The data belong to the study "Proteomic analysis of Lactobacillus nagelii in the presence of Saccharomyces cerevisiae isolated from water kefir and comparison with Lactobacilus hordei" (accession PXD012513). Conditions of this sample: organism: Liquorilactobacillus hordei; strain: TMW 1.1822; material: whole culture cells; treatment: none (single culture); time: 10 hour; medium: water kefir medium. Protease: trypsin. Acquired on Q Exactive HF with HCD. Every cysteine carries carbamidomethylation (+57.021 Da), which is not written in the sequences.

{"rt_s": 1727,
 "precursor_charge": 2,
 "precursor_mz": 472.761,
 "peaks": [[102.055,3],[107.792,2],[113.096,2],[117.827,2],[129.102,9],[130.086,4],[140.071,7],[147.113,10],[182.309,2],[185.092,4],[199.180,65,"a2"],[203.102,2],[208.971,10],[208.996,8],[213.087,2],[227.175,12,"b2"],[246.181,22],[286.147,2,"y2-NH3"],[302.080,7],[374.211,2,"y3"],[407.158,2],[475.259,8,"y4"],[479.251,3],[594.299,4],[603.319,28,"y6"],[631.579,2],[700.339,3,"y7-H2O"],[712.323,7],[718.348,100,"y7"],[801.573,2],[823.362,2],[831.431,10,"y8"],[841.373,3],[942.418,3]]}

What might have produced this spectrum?
IIDGATAQR
Confidence in the match: near certain

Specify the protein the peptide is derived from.
Dihydrolipoamide acetyltransferase component of pyruvate dehydrogenase complex (BSQ49_00275, A0A3Q8C899, Liquorilactobacillus hordei), residues 417 to 425.

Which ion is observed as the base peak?
The m/z 718.348 peak is y7, meaning the last 7 residues (DGATAQR), charge 1+.

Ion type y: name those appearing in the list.
y3, y4, y6, y7 and y8.

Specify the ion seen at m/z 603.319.
The ion observed at m/z 603.319 is y6. It represents the last 6 residues (GATAQR), charge 1+.